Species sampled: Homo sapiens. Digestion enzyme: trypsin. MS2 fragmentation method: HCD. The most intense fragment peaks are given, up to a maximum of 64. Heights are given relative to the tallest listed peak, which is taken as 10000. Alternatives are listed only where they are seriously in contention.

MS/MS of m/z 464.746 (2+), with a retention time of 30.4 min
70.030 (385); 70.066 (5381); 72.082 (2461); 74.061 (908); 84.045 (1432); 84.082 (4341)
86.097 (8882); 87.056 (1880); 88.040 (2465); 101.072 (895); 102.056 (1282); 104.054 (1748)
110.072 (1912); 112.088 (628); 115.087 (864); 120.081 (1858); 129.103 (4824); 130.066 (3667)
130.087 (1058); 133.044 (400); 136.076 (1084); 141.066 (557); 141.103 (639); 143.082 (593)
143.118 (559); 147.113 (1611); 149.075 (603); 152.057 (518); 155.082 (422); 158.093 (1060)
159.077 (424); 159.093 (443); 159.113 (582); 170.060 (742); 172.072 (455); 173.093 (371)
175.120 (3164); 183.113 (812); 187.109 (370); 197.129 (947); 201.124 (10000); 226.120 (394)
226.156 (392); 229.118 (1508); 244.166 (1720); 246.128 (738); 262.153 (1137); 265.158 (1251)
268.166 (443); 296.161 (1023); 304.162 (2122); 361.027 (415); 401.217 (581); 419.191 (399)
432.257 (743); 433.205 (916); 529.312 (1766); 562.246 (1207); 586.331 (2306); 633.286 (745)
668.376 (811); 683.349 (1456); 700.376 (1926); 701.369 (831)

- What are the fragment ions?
  175.120 [y1] | 262.153 [y2] | 432.257 [y4] | 529.312 [y5] | 265.158 [y5 2+] | 586.331 [y6] | 700.376 [y7] | 229.118 [b2] | 158.093 [y1-NH3] | 683.349 [y7-NH3] | 88.040 [a1] | 201.124 [a2] | 155.082 [internal GP] | 172.072 [internal NG] | 268.166 [internal PGL] | 70.066 [immonium P] | 86.097 [immonium L/I] | 87.056 [immonium N] | 112.088 [immonium R-NH3]

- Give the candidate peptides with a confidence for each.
  DLNGPGLSR (confidence 99%)